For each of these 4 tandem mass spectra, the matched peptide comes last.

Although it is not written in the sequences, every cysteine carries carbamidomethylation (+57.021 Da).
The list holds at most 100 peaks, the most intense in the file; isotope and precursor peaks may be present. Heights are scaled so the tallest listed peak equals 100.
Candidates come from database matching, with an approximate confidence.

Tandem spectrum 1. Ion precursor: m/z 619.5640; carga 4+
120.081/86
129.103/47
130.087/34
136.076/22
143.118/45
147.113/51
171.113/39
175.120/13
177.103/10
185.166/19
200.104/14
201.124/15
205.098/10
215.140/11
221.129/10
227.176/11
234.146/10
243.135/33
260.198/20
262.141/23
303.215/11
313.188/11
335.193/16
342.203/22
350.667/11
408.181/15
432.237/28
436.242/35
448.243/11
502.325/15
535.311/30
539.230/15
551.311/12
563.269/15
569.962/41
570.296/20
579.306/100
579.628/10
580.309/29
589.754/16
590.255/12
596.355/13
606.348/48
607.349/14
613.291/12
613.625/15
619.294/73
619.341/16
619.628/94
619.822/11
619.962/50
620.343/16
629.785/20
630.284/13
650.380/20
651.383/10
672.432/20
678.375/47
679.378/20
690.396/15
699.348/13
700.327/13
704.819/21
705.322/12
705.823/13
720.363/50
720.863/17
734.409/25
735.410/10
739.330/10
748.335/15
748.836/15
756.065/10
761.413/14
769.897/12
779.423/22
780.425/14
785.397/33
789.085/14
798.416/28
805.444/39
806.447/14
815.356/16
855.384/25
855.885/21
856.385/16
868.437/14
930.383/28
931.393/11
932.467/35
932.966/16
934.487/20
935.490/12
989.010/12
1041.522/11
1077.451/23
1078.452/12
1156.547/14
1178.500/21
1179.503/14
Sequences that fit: {"VAPSKWEAVDESELEAQAVTTSK": 0.99}
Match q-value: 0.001 | From protein: U2 snRNP-associated SURP motif-containing protein (U2SURP, O15042)
Interpreted peaks: 129.103 y1-H2O+ | 130.087 y1-NH3+ | 143.118 a2+ | 147.113 y1+ | 171.113 b2+ | 234.146 y2+ | 313.188 internal-PSK | 335.193 y3+ | 436.242 y4+ | 535.311 y5+ | 606.348 y6+ | 607.349 y6+ 13C | 699.348 internal-PSKWEA | 734.409 y7+ | 735.410 y7+ 13C | 798.416 b7+ | 805.444 y8+ | 806.447 y8+ 13C | 934.487 y9+ | 935.490 y9+ 13C | 1156.547 b22-NH3++

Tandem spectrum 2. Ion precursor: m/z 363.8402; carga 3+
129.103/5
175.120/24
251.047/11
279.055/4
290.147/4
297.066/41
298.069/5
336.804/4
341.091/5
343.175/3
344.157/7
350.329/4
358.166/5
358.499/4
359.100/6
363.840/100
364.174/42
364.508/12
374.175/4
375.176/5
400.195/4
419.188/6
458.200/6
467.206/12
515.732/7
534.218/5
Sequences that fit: {"RGEGRDEDR": 0.99}
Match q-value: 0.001 | From protein: Eukaryotic translation initiation factor 3 subunit A (EIF3A, Q14152)
Interpreted peaks: 175.120 y1+ | 290.147 y2+ | 343.175 b3+ | 358.166 prec-NH3+++ | 358.499 prec-NH3+++ 13C | 363.840 prec+++ | 364.174 prec+++ 13C | 364.508 prec+++ 13C2 | 374.175 y6++ | 400.195 b4+ | 419.188 y3+ | 458.200 b8++ | 467.206 y8++ | 534.218 y4+

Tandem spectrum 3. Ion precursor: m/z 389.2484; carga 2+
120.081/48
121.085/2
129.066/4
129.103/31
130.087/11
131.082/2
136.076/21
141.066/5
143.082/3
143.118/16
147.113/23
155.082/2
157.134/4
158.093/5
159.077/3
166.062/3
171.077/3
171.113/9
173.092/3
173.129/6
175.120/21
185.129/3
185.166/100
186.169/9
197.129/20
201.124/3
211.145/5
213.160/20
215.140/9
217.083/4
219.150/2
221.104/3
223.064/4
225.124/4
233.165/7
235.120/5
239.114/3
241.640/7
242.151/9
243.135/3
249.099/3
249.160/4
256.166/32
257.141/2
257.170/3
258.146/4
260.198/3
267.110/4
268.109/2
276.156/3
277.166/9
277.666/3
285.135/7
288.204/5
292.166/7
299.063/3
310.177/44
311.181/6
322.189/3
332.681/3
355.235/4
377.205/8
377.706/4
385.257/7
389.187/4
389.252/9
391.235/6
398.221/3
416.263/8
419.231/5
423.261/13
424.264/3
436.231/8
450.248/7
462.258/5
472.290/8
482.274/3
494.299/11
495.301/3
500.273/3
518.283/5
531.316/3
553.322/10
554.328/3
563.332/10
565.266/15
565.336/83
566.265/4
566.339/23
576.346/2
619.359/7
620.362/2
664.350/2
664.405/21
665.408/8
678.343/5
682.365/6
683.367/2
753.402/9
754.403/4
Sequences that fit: {"LVAALYK": 0.99}
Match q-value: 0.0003 | From protein: Lipoprotein lipase (LPL, P06858)
Interpreted peaks: 129.103 y1-H2O+ | 130.087 y1-NH3+ | 136.076 immonium Y | 147.113 y1+ | 185.166 a2+ | 186.169 a2+ 13C | 213.160 b2+ | 242.151 internal-VAA | 256.166 internal-AAL | 257.170 internal-AAL 13C | 292.166 y2-H2O+ | 310.177 y2+ | 311.181 y2+ 13C | 355.235 b4+ | 419.231 internal-AALY | 423.261 y3+ | 424.264 y3+ 13C | 494.299 y4+ | 495.301 y4+ 13C | 565.336 y5+ | 566.339 y5+ 13C | 664.405 y6+ | 665.408 y6+ 13C

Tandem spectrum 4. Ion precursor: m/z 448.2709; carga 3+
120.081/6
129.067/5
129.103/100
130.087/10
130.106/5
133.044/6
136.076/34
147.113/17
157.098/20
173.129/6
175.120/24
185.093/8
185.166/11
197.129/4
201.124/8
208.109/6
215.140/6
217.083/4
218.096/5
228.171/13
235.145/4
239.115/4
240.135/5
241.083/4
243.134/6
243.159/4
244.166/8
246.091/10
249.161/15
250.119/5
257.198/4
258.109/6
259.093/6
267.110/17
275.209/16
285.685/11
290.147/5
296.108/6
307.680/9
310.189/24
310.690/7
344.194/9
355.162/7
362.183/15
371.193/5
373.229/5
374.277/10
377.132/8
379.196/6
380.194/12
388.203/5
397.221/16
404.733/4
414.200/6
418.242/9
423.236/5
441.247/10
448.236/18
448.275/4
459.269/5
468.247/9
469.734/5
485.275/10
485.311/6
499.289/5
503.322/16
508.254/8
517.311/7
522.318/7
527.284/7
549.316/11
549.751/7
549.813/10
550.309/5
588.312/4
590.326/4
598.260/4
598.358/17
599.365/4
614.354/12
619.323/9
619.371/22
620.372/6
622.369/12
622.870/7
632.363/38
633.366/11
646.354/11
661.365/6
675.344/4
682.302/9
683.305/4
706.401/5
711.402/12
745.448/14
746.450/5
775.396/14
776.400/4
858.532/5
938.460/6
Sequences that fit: {"VKQELLEEVKK": 0.99}
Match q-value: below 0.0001 | From protein: Vasodilator-stimulated phosphoprotein (VASP, P50552)
Interpreted peaks: 129.103 y1-H2O+ | 130.087 y1-NH3+ | 130.106 y1-H2O+ 13C | 147.113 y1+ | 228.171 b2+ | 243.159 y4-H2O++ | 257.198 y2-H2O+ | 275.209 y2+ | 307.680 y5-H2O++ | 371.193 internal-QEL | 373.229 y6++ | 374.277 y3+ | 468.247 b4-NH3+ | 485.275 b4+ | 485.311 y4-H2O+ | 499.289 internal-KQEL | 503.322 y4+ | 549.316 y9-H2O++ | 549.813 y9-H2O++ 13C | 550.309 y9-H2O++ 13C2 | 598.358 b5+ | 599.365 b5+ 13C | 614.354 y5-H2O+ | 622.369 y10++ | 622.870 y10++ 13C | 632.363 y5+ | 633.366 y5+ 13C | 745.448 y6+ | 746.450 y6+ 13C | 858.532 y7+

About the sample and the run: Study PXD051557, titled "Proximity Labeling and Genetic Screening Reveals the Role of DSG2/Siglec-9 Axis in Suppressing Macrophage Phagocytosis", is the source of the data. Species of origin: Homo sapiens. Sample conditions: strain: A375 melanoma cell line; material: cells; extract: streptavidin enrichment of biotinylated proteins. The proteins underwent trypsin digestion. Fragmentation by HCD; spectra measured on Q Exactive.